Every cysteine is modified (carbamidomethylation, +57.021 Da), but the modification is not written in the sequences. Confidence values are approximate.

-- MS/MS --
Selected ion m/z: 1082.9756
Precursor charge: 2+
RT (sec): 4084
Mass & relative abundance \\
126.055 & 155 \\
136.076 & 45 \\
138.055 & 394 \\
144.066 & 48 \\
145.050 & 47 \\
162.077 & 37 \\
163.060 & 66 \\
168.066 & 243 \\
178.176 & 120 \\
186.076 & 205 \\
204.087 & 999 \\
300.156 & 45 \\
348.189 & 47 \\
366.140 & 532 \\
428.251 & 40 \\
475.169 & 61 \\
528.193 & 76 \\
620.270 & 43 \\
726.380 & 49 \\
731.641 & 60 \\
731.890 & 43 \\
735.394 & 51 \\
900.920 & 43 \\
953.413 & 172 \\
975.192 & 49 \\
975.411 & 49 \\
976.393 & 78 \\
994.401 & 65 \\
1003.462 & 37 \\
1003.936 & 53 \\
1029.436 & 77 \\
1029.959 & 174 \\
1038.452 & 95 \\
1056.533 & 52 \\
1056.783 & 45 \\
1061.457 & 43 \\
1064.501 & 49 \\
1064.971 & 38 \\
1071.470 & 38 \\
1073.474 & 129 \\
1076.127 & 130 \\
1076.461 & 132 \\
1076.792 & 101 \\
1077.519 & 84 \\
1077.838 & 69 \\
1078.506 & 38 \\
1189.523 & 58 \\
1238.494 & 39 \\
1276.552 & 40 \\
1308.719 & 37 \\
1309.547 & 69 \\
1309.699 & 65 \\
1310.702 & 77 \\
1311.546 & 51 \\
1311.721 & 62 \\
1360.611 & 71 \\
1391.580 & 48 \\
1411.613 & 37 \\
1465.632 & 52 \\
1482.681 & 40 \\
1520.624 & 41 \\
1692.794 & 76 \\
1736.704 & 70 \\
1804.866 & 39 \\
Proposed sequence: ITNVSEEDSGEYFCLASN(deam)K as its M+1 isotope, 0.70
Annotated peaks: Imm-Y at 136.076, b4 at 428.251, y8 at 1003.462, precursor-H2O²⁺ at 1073.474, y10 at 1189.523, y11 at 1276.552, y12 at 1391.580, y13 at 1520.624, y15 at 1736.704

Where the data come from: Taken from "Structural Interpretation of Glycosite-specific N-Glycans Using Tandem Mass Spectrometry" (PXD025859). The sample: organism: Mus musculus; material: brain; treatment: sialidase. Digestion of the proteins employed trypsin. Run on Orbitrap Fusion Lumos, fragmented with HCD.